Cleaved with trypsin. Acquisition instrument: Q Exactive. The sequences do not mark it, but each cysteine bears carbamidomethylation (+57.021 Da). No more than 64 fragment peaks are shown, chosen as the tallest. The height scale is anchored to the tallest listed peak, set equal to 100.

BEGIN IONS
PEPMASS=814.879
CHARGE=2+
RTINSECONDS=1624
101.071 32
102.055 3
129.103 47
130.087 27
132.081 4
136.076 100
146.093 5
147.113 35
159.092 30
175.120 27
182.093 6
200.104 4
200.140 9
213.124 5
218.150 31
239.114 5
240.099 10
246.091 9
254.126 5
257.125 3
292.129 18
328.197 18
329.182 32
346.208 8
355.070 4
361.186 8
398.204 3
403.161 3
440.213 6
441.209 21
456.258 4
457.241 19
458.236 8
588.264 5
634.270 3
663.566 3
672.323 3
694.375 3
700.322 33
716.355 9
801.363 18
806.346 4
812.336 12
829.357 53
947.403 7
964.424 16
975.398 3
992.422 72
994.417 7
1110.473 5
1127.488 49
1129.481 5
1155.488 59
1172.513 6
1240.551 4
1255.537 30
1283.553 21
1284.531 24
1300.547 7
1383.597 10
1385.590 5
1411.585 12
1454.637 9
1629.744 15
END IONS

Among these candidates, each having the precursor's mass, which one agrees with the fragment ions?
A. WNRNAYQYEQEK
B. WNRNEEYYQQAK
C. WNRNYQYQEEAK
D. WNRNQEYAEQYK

B
The counts of b and y ions that match are 2 for A, 10 for B, 4 for C and 3 for D.

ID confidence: very high, 99%
Fragment ions:
147.113: y1 +K
218.150: y2 +A
346.208: y3 +Q
1172.513: y9
700.322: b5
829.357: b6 +E
992.422: b7 +Y
1155.488: b8 +Y
1283.553: b9 +Q
1411.585: b10 +Q
129.103: y1-H2O
130.087: y1-NH3
200.140: y2-H2O
328.197: y3-H2O
329.182: y3-NH3
456.258: y4-H2O
457.241: y4-NH3
812.336: b6-NH3
975.398: b7-NH3
672.323: a5
801.363: a6
964.424: a7
1127.488: a8
200.104: int(QA)
257.125: int(QQ)
292.129: int(YQ)
101.071: immonium Q
102.055: immonium E
136.076: immonium Y
159.092: immonium W